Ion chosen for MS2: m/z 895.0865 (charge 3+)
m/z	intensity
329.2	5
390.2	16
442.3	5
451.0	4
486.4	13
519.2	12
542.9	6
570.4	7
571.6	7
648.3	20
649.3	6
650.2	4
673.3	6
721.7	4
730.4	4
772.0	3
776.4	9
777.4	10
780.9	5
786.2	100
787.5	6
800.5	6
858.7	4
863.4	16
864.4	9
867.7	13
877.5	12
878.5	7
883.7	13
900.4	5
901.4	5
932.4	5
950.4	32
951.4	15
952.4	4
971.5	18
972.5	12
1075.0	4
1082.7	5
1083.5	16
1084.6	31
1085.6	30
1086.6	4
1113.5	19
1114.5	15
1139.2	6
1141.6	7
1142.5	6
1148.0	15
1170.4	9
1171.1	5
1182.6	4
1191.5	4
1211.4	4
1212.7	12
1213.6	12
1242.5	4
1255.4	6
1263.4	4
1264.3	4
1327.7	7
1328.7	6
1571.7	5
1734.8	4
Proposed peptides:
* [+229.1629]-WEQINALGADNEYSSQEESQR [very strong, 99%]
Precursor mass error: +0.6 ppm | Bonds covered: 15 of 20 | From protein: Protein unc-13 homolog B (UNC13B, O14795) | Residues: 145-165 | Protein's organism: Homo sapiens | Order taken from the database: W1-Q3, I4-N5, S19-R21
Interpreted peaks:
329.2	5	?
390.2	16	y3
442.3	5	?
451.0	4	?
486.4	13	b6²⁺
519.2	12	y4
542.9	6	?
570.4	7	?
571.6	7	?
648.3	20	y5
649.3	6	y5 13C
650.2	4	?
673.3	6	b3
721.7	4	?
730.4	4	?
772.0	3	y13²⁺
776.4	9	y6
777.4	10	?
780.9	5	?
786.2	100	b12²⁺
787.5	6	?
800.5	6	y14²⁺
858.7	4	?
863.4	16	y7
864.4	9	y7 13C
867.7	13	b13²⁺
877.5	12	?
878.5	7	?
883.7	13	?
900.4	5	b5
901.4	5	?
932.4	5	y8-H2O
950.4	32	y8
951.4	15	y8 13C
952.4	4	?
971.5	18	b6
972.5	12	b6 13C
1075.0	4	?
1082.7	5	?
1083.5	16	b17²⁺
1084.6	31	b7
1085.6	30	?
1086.6	4	?
1113.5	19	y9
1114.5	15	y9 13C
1139.2	6	?
1141.6	7	b8
1142.5	6	b8 13C
1148.0	15	b18²⁺
1170.4	9	?
1171.1	5	?
1182.6	4	?
1191.5	4	?
1211.4	4	?
1212.7	12	b9
1213.6	12	?
1242.5	4	y10
1255.4	6	?
1263.4	4	?
1264.3	4	?
1327.7	7	b10
1328.7	6	b10 13C
1571.7	5	?
1734.8	4	?

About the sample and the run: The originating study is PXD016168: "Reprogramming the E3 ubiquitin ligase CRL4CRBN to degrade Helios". Organism(s): Homo sapiens. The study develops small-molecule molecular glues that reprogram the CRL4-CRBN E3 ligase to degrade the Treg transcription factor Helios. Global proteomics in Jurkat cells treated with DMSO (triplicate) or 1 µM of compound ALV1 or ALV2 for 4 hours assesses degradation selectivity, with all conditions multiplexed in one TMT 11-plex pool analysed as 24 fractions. Sample conditions: run type: fraction series; strain: Jurkat; material: cells; health: T-cell acute lymphoblastic leukemia cell line; time: 4 hours; tmt channels: vehicle (DMSO) x3, ALV1 1 µM, ALV2 1 µM; fraction: 5. Protease: trypsin. Instrument: Orbitrap Fusion Lumos; fragmentation: CID. Expect fragment mass errors of up to 0.5 m/z.